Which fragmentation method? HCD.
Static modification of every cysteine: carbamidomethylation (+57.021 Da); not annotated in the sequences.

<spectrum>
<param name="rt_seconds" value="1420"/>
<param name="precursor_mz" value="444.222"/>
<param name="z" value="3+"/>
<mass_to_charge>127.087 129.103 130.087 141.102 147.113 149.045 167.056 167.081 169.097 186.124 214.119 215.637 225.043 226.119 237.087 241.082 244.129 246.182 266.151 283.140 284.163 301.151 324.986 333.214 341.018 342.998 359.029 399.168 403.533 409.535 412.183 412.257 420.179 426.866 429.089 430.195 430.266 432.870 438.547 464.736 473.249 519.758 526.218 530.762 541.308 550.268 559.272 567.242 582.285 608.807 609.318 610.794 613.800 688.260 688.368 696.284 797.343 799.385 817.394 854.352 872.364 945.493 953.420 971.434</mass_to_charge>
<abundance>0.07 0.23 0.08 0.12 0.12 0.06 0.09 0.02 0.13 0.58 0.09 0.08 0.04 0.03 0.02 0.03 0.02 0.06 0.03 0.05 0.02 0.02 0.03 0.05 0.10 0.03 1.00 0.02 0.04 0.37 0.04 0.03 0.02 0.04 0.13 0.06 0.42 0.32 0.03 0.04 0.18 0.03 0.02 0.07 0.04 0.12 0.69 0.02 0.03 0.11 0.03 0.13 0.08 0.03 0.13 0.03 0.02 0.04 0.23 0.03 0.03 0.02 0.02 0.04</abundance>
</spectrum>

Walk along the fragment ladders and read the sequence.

Charge 3+ and m/z 444.222 put the neutral mass of the precursor at 1329.644 Da.

Start at 19.018 (water plus a proton) and follow the y series from the C-terminus:
y1 147.113: +128.095 = K
y2 246.182: +99.069 = V
y3 333.214: +87.032 = S
y4 430.266: +97.052 = P
y? 817.394: +387.128 = a gap of unknown composition
y? 945.493: +128.099 = K
How far from the last y ion to MH+? 385.16 = a gap of unknown composition

Sequence with mass gaps: <385.16>K<387.128>PSVK.

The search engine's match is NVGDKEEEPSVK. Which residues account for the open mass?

NVGD accounts for the 385.16 gap (calc. 385.160).
EEE accounts for the 387.128 gap (calc. 387.128).
Whole peptide: calculated 1329.641 Da, measured 1329.644.

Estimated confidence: 0.99
Labelled peaks:
559.272 y10²⁺
186.124 a2
430.266 y4
817.394 y7
129.103 y1-H2O
473.249 y8²⁺
147.113 y1
550.268 y10-H2O²⁺
608.807 y11²⁺
214.119 b2
130.087 y1-NH3
215.637 y4²⁺
530.762 y9²⁺
430.195 internal GDKE
246.182 y2
333.214 y3
799.385 y7-H2O
464.736 y8-NH3²⁺
412.257 y4-H2O
266.151 internal PSV-H2O
438.547 precursor-NH3³⁺
301.151 internal GDK
284.163 internal PSV
945.493 y8
244.129 internal DK